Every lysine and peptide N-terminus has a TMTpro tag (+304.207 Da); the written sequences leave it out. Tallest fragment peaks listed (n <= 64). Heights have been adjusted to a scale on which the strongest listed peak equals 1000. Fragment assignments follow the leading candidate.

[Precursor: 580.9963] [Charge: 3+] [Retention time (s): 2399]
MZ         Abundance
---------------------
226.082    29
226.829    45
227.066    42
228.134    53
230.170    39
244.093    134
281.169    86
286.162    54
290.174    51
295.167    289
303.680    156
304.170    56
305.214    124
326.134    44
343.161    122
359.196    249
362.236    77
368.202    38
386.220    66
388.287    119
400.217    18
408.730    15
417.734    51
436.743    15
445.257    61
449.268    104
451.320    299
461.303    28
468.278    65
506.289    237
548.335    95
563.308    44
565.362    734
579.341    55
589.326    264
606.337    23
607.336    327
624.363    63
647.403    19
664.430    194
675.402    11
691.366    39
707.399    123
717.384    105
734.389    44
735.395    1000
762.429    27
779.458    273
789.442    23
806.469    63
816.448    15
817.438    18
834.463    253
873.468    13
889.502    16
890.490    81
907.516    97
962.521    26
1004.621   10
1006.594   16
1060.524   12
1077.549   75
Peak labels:
| m/z | ion |
|---|---|
| 228.134 | int. QV |
| 244.093 | int. QD |
| 305.214 | intact tag |
| 343.161 | int. VQD |
| 362.236 | b1 |
| 445.257 | y5-H2O++ |
| 449.268 | b2 |
| 451.320 | y1 |
| 506.289 | b3 |
| 548.335 | y2-NH3 |
| 565.362 | y2 |
| 579.341 | a4 |
| 589.326 | b4-H2O |
| 607.336 | b4 |
| 647.403 | y3-NH3 |
| 664.430 | y3 |
| 707.399 | a5 |
| 717.384 | b5-H2O |
| 735.395 | b5 |
| 762.429 | y4-NH3 |
| 779.458 | y4 |
| 806.469 | a6 |
| 816.448 | b6-H2O |
| 817.438 | b6-NH3 |
| 834.463 | b6 |
| 889.502 | y5-H2O |
| 890.490 | y5-NH3 |
| 907.516 | y5 |
| 962.521 | b7 |
| 1060.524 | b8-NH3 |
| 1077.549 | b8 |
Assignment: GSGTQVQDVNK, 99%
Modified residues: only the fixed ones
Error: +0.4 ppm
Intensity explained: 73%
Bonds covered: 10 of 10
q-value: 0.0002
From protein: Signal recognition particle protein (srp54, Q6ML93)
Position in protein: 411-421
Neutral mass: 1739.967 Da

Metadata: Taxon: Bdellovibrio bacteriovorus HD100. Proteolysis: trypsin. Analysis was carried out on Orbitrap Fusion Lumos.